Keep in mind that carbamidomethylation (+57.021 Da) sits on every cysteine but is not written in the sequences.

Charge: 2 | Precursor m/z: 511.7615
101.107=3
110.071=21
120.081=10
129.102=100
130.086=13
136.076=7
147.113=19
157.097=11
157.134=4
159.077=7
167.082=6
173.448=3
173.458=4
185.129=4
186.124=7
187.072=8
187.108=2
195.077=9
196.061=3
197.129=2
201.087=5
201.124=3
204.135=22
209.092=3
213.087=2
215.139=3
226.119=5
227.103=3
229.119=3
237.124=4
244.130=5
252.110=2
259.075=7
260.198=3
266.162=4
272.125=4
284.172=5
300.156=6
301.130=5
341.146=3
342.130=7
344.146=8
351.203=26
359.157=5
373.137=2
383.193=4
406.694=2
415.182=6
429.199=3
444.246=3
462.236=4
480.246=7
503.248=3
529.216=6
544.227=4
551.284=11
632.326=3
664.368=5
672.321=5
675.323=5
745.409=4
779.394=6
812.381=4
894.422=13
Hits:
- KDDIAEFGK (prob. 99%)
Formula: C45H71N11O16
Theoretical neutral mass: 1021.5080 Da
Mass error: +0.4 ppm
Backbone bonds with an ion: 8 of 8
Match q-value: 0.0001
Protein match: Galactokinase (galK, Q8RHD0)
Position in protein: 291-299
Neutral mass: 1021.508 Da
Order taken from the database: none
Peak assignments:
  101.107 a1
  120.081 immonium F
  129.102 y1-H2O
  130.086 y1-NH3
  147.113 y1
  186.124 y2-H2O
  187.108 y2-NH3
  204.135 y2
  226.119 b2-H2O
  227.103 b2-NH3
  244.130 b2
  300.156 int(DIA)
  341.146 b3-H2O
  342.130 b3-NH3
  344.146 int(DDI)
  351.203 y3
  359.157 b3
  415.182 int(DDIA)
  429.199 int(DIAE)
  462.236 y4-H2O
  480.246 y4
  503.248 precursor-NH3^2
  551.284 y5
  664.368 y6
  672.321 b6
  779.394 y7
  894.422 y8

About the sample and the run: Origin (species): Fusobacterium nucleatum subsp. nucleatum ATCC 23726. The study maps transcript 5' and 3' ends in Fusobacterium nucleatum and characterises FoxJ, a sigma E-dependent small RNA. Proteomics compared cells overexpressing FoxJ from a plasmid with empty-plasmid controls, by analysis of an excised SDS gel band and by label-free total proteome analysis. Sample conditions: strain: ATCC 23726; material: cells; genome: NZ_CP028109.1. Protein digestion was performed with trypsin. Mass spectrometer: Orbitrap Fusion. Fragmentation method: HCD.